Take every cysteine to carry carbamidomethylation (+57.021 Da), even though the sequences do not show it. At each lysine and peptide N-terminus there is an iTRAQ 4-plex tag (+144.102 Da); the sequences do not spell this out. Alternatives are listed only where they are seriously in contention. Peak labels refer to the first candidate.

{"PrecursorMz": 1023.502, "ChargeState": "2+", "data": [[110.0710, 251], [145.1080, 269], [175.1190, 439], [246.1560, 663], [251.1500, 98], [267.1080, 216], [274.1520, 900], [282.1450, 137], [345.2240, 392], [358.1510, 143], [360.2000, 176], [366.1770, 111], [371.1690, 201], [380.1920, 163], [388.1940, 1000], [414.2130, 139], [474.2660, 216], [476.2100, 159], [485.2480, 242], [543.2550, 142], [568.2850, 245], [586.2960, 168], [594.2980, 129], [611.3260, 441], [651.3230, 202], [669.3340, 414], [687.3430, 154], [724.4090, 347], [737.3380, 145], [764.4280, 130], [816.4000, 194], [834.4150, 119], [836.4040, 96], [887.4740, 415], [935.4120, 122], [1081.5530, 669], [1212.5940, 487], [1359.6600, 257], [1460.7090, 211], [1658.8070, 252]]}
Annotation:
175.1190 y1 +R
246.1560 y2 +A
345.2240 y3 +V
474.2660 y4 +E
611.3260 y5 +H
724.4090 y6 +L
887.4740 y7 +Y
1081.5530 y9 +GH
1212.5940 y10 +M
1359.6600 y11 +F
1460.7090 y12 +T
1658.8070 y14 +PT
274.1520 b1 +E
388.1940 b2 +N
485.2480 b3 +P
586.2960 b4 +T
687.3430 b5 +T
834.4150 b6 +F
594.2980 y5-NH3
371.1690 b2-NH3
568.2850 b4-H2O
669.3340 b5-H2O
816.4000 b6-H2O
360.2000 a2
251.1500 int LH
267.1080 int HE
358.1510 int GHY
366.1770 int HEV
380.1920 int LHE
414.2130 int HYL
543.2550 int YLHE
110.0710 immonium H
145.1080 tag ion
First choice: ENPTTFMGHYLHEVAR
Conf.: 99%
Elemental formula: C88[13C]3H136N25[15N]O26S | Calculated monoisotopic mass: 2044.9911 Da | Matched intensity: 91% | Backbone bonds with an ion: 14 of 15 | Protein: Albumin (Alb, P07724) | Neutral mass: 2044.989 Da | Order not fixed by the main ion series: G8-H9

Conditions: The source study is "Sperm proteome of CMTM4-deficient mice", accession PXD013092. Taxonomy: Mus musculus. Recorded for this sample: material: sperm; itraq mix: Cmtm4 knockout and wild type. Enzyme: trypsin. The instrument used was Q Exactive.